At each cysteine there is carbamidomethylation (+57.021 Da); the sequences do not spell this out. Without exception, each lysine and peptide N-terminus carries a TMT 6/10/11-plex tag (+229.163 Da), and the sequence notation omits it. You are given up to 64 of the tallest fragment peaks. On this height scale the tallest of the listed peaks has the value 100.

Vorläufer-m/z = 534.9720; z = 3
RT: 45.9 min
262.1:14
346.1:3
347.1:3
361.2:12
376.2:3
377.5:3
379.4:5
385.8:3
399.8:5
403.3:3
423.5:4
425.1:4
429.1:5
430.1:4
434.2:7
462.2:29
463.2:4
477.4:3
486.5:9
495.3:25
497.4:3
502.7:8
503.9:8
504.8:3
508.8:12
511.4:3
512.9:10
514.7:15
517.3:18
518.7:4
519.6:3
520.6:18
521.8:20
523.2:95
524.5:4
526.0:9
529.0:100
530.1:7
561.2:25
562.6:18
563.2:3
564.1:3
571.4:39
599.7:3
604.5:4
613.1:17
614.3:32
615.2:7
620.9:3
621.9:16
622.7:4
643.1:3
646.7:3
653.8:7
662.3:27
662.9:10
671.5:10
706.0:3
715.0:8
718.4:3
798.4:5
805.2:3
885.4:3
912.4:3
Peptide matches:
- LSPSPSSR(+0.98)VTVSR (prob. 90%)
Elemental formula: C65[13C]4H120N19[15N]O23 | Precursor mass error: +0.1 ppm | Bond coverage: 8 of 12 | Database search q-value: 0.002 | Residues the ladder does not order: L1-S4, P5-S6
Assigned peaks:
y2 262.1
y3 361.2
y7^2+ 403.3
y4 462.2
y4 isotope 463.2
y9^2+ 495.3
b8-H2O^2+ 512.9
b8^2+ 521.8
precursor-H2O^3+ 529.0
y5 561.2
b9^2+ 571.4
b4 614.3
b4 isotope 615.2
b10^2+ or y12-H2O^2+ 621.9
b11-H2O^2+ 662.3
b11^2+ 671.5
b12^2+ 715.0
y6 718.4
b6 798.4
b7 885.4

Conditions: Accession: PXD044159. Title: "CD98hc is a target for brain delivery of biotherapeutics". The sample is from Homo sapiens. For digestion, trypsin was used. Tandem mass spectra were obtained on Orbitrap Fusion by means of CID fragmentation. Low-resolution MS/MS; allow 0.5 m/z on fragment masses.